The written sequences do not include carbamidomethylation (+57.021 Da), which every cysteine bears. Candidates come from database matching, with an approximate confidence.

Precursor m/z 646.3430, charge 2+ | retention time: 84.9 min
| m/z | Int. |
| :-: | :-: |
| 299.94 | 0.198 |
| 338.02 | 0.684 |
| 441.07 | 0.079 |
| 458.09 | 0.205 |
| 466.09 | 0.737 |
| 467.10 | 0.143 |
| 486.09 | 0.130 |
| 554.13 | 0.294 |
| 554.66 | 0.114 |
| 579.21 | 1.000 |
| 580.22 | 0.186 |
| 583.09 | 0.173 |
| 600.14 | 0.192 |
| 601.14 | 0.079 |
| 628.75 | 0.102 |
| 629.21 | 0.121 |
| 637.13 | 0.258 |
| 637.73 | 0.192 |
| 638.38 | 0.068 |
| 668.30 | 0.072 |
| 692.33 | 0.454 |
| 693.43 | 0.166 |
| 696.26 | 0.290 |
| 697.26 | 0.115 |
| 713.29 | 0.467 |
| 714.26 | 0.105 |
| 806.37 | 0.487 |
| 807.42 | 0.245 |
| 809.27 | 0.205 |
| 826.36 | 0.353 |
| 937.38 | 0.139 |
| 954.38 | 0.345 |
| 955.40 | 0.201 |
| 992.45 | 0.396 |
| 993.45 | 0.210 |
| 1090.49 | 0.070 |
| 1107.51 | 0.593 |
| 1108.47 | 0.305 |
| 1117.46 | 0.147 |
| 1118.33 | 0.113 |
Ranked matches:
1) ALDWNLLQYR (99%)
Calculated mass: 1290.6721 Da; Mass error: -0.5 ppm; Neutral mass: 1290.671 Da
Peak identities: y2+ +YR (338.02), y3+ +Q (466.09), y4+ +L (579.21), y5+ +L (692.33), y6+ +N (806.37), y7+ +W (992.45), y8+ +D (1107.51), y8++ (554.13), b3+ +ALD (299.94), b4+ +W (486.09), b5+ +N (600.14), b6+ +L (713.29), b7+ +L (826.36), b8+ +Q (954.38), b9+ +Y (1117.46), y8-NH3+ (1090.49), b5-NH3+ (583.09), b6-NH3+ (696.26), b7-NH3+ (809.27), b8-NH3+ (937.38), a4+ (458.09), parent-H2O++ (637.13), y3+ isotope (467.10), y4+ isotope (580.22), b5+ isotope (601.14), y5+ isotope (693.43), b6-NH3+ isotope (697.26), b6+ isotope (714.26), y6+ isotope (807.42), b8+ isotope (955.40), y7+ isotope (993.45), y8+ isotope (1108.47), b9+ isotope (1118.33)

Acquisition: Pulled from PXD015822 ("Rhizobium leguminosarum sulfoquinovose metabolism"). The biological source of the sample is Rhizobium cf. leguminosarum. Sample details: material: whole cell lysate; treatment: sulfoquinovose. Digestion of the proteins employed trypsin. Setup: LTQ Orbitrap Elite, CID. Fragments were measured at unit resolution, so match them within 0.5 m/z.